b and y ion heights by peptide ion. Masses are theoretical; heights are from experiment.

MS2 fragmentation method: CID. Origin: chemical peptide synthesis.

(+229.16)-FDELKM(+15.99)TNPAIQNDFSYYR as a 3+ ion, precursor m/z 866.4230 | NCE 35
338.182 | 6 "y2"; 377.239 | 6 "b1"; 431.747 | 9 "b5++"; 492.266 | 6 "b2"; 501.246 | 9 "y3"; 505.265 | 9 "b6++"; 546.741 | 6 "y8++"; 555.789 | 6 "b7++"
588.278 | 18 "y4"; 603.283 | 15 "y9++"; 612.810 | 21 "b8++"; 621.308 | 6 "b3"; 638.801 | 9 "y10++"; 661.337 | 9 "b9++"; 687.328 | 100 "y11++"; 696.855 | 33 "b10++"
734.392 | 12 "b4"; 735.346 | 33 "y5"; 744.349 | 39 "y12++"; 753.397 | 52 "b11++"; 817.427 | 27 "b12++"; 850.373 | 30 "y6"; 931.961 | 6 "b14++"; 932.438 | 6 "y15++"
964.416 | 52 "y7"; 988.980 | 3 "y16++"; 1005.496 | 9 "b15++"; 1009.523 | 12 "b6"; 1049.012 | 6 "b16++"; 1053.502 | 12 "y17++"; 1092.474 | 97 "y8"; 1110.570 | 21 "b7"
1130.543 | 6 "b17++"; 1205.559 | 42 "y9"; 1212.075 | 12 "b18++"; 1224.613 | 39 "b8"; 1276.596 | 9 "y10"; 1373.648 | 55 "y11"; 1487.691 | 9 "y12"; 1505.787 | 3 "b11"

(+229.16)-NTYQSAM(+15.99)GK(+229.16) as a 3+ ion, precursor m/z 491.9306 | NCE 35
188.642 | 2 "y1++"; 290.670 | 27 "y3++"; 326.189 | 29 "y4++"; 344.213 | 2 "b1"; 369.704 | 18 "y5++"; 376.276 | 22 "y1"; 433.297 | 97 "y2"; 445.261 | 4 "b2"
515.265 | 1 "y7++"; 580.333 | 100 "y3"; 608.324 | 19 "b3"; 651.370 | 55 "y4"; 736.383 | 17 "b4"; 738.402 | 25 "y5"; 823.415 | 10 "b5"; 866.460 | 2 "y6"
894.452 | 8 "b6"

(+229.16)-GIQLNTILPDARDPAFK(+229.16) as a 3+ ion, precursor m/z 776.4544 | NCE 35
287.192 | 2 "b1"; 376.276 | 12 "y1"; 400.276 | 3 "b2"; 481.785 | 1 "y6++"; 517.303 | 100 "y7++"; 523.344 | 6 "y2"; 528.334 | 6 "b3"; 574.817 | 1 "y8++"
594.381 | 3 "y3"; 623.343 | 4 "y9++"; 641.418 | 5 "b4"; 679.885 | 5 "y10++"; 691.434 | 45 "y4"; 736.427 | 6 "y11++"; 755.461 | 19 "b5"; 761.451 | 12 "b12++"
786.951 | 3 "y12++"; 806.461 | 7 "y5"; 818.965 | 48 "b13++"; 843.972 | 5 "y13++"; 856.509 | 8 "b6"; 867.491 | 1 "b14++"; 900.514 | 5 "y14++"; 903.010 | 2 "b15++"
962.562 | 3 "y6"; 964.544 | 6 "y15++"; 969.593 | 10 "b7"; 976.544 | 6 "b16++"; 1021.086 | 3 "y16++"; 1033.599 | 4 "y7"; 1082.677 | 12 "b8"; 1245.679 | 3 "y9"
1294.757 | 27 "b10"; 1358.763 | 1 "y10"

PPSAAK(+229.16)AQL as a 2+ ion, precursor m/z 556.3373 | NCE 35
195.113 | 4 "b2"; 260.160 | 3 "y2"; 282.145 | 8 "b3"; 331.198 | 4 "y3"; 353.182 | 7 "b4"; 380.250 | 2 "y5++"; 391.242 | 34 "b6++"; 415.768 | 2 "y6++"
424.219 | 10 "b5"; 426.761 | 21 "b7++"; 459.285 | 5 "y7++"; 490.790 | 63 "b8++"; 507.811 | 100 "y8++"; 688.456 | 22 "y4"; 759.493 | 22 "y5"; 781.477 | 4 "b6"
830.530 | 16 "y6"; 852.514 | 6 "b7"; 917.562 | 27 "y7"; 1014.615 | 15 "y8"

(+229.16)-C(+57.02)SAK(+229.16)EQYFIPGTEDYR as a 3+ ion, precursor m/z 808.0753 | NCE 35
338.182 | 48 "y2"; 390.201 | 1 "b1"; 419.190 | 2 "y7++"; 453.209 | 4 "y3"; 477.233 | 2 "b2"; 517.789 | 10 "b5++"; 548.270 | 1 "b3"; 582.252 | 15 "y4"
663.350 | 30 "b7++"; 683.299 | 1 "y5"; 736.884 | 85 "b8++"; 740.321 | 3 "y6"; 759.349 | 4 "y12++"; 793.426 | 71 "b9++"; 837.374 | 40 "y7"; 841.952 | 1 "b10++"
870.463 | 2 "b11++"; 920.987 | 2 "b12++"; 937.978 | 2 "y13++"; 950.458 | 14 "y8"; 973.497 | 2 "y14++"; 985.508 | 5 "b13++"; 1017.013 | 3 "y15++"; 1034.570 | 4 "b5"
1043.022 | 100 "b14++"; 1097.526 | 13 "y9"; 1124.553 | 10 "b15++"; 1162.629 | 1 "b6"; 1260.589 | 3 "y10"; 1325.692 | 1 "b7"; 1388.648 | 2 "y11"; 1472.761 | 4 "b8"
1585.845 | 12 "b9"

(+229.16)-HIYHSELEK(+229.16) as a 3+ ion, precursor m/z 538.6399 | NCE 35
309.705 | 16 "y3++"; 322.192 | 3 "b3++"; 367.229 | 14 "b1"; 376.276 | 86 "y1"; 390.721 | 46 "b4++"; 417.742 | 3 "y5++"; 434.237 | 51 "b5++"; 480.313 | 24 "b2"
486.272 | 32 "y6++"; 498.759 | 100 "b6++"; 505.318 | 78 "y2"; 555.301 | 43 "b7++"; 567.803 | 5 "y7++"; 618.402 | 68 "y3"; 619.822 | 46 "b8++"; 624.345 | 5 "y8++"
643.377 | 70 "b3"; 747.445 | 35 "y4"; 780.435 | 19 "b4"; 834.477 | 51 "y5"

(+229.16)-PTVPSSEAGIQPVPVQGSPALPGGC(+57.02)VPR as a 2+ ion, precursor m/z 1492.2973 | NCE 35
428.271 | 6 "b2"; 527.339 | 38 "b3"; 531.271 | 1 "y4"; 588.292 | 3 "y5"; 624.392 | 2 "b4"; 645.314 | 3 "y6"; 711.424 | 4 "b5"; 742.366 | 63 "y7"
798.456 | 7 "b6"; 855.451 | 10 "y8"; 926.488 | 5 "y9"; 927.498 | 31 "b7"; 993.533 | 2 "y20++"; 998.536 | 20 "b8"; 1023.540 | 54 "y10"; 1055.557 | 39 "b9"
1093.573 | 3 "y22++"; 1110.572 | 11 "y11"; 1167.594 | 42 "y12"; 1168.641 | 69 "b10"; 1229.131 | 3 "y25++"; 1278.666 | 20 "y26++"; 1295.652 | 23 "y13"; 1296.700 | 100 "b11"
1393.752 | 10 "b12"; 1394.721 | 6 "y14"; 1491.774 | 8 "y15"; 1492.821 | 32 "b13"; 1590.842 | 6 "y16"; 1687.895 | 100 "y17"; 1688.942 | 65 "b15"; 1815.953 | 24 "y18"
1817.001 | 26 "b16"; 1874.022 | 4 "b17"; 1929.037 | 5 "y19"; 1961.054 | 13 "b18"; 1986.059 | 18 "y20"

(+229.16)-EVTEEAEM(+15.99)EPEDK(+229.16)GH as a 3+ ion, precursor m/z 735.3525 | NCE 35
213.098 | 3 "y2"; 285.682 | 13 "y3++"; 343.195 | 10 "y4++"; 359.213 | 6 "b1"; 456.243 | 100 "y6++"; 458.281 | 6 "b2"; 520.764 | 10 "y7++"; 559.329 | 10 "b3"
570.356 | 13 "y3"; 594.282 | 29 "y8++"; 658.803 | 13 "y9++"; 685.383 | 32 "y4"; 688.371 | 19 "b4"; 694.322 | 23 "y10++"; 758.843 | 6 "y11++"; 814.426 | 10 "y5"
817.414 | 52 "b5"; 873.888 | 10 "y13++"; 888.451 | 39 "b6"; 911.478 | 81 "y6"; 923.422 | 10 "y14++"; 996.480 | 29 "b13++"; 1017.494 | 45 "b7"; 1024.990 | 42 "b14++"
1040.521 | 16 "y7"; 1164.529 | 13 "b8"; 1293.572 | 32 "b9"; 1634.694 | 6 "b12"